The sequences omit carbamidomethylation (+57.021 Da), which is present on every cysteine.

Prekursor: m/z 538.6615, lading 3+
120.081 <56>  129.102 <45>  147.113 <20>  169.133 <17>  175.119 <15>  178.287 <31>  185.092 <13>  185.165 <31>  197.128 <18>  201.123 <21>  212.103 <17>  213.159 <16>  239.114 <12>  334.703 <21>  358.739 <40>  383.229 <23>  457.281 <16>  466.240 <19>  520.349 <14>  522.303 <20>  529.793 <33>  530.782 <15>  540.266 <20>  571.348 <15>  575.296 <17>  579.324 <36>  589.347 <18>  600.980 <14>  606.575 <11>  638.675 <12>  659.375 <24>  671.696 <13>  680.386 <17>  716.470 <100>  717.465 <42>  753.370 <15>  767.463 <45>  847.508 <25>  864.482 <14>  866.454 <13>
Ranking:
#1 LKDLTPVMPVIFIK: very likely, 90%
Assigned peaks:
y1	147.113
y4	520.349
y6	716.470
y6(2+)	358.739
y7	847.508
b5	571.348
b6(2+)	334.703
b7	767.463
y1-H2O	129.102
internal-PVIF	457.281
imm(F)	120.081

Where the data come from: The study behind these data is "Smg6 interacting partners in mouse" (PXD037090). The sample is from Mus musculus. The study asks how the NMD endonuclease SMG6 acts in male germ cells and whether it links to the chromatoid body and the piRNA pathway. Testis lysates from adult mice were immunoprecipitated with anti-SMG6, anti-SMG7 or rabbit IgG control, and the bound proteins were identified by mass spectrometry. Recorded for this sample: material: chromatoid body from testis; genotype: Smg6 germ-cell conditional knockout (Ngn3-Cre); extract: DDX4 immunoprecipitation (chromatoid body isolation). Enzyme used for proteolysis: trypsin. Spectra were recorded on LTQ Orbitrap Elite using HCD fragmentation.